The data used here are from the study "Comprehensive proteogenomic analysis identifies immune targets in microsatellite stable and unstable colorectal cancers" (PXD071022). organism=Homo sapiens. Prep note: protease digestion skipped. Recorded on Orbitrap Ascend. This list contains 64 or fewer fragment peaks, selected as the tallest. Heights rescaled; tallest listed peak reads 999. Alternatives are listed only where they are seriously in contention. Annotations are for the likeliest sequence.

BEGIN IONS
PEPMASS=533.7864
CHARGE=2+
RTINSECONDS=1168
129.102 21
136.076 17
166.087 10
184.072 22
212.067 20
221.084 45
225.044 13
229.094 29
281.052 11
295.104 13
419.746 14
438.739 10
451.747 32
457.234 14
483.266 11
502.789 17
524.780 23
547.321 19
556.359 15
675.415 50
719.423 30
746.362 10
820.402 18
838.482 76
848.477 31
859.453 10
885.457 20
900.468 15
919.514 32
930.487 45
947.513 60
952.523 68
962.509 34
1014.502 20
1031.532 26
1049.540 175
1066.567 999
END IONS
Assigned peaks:
imm(Y): 136.076
b2-NH3: 212.067
b2: 229.094
y7^2: 419.746
b7^2: 438.739
precursor-H2O^2: 524.780
y5: 547.321
y6: 675.415
b6-NH3: 746.362
y7: 838.482
b7-NH3: 859.453
a8: 919.514
b8-NH3: 930.487
b8: 947.513
y8: 952.523
precursor: 1066.567
Peptide call: NNYKRSLAT - very high
Theoretical neutral mass: 1065.5567 Da
Mass error: +1.4 ppm
Share of listed intensity explained: 71%
Bonds covered: 6 of 8
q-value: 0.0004
Organism: Homo sapiens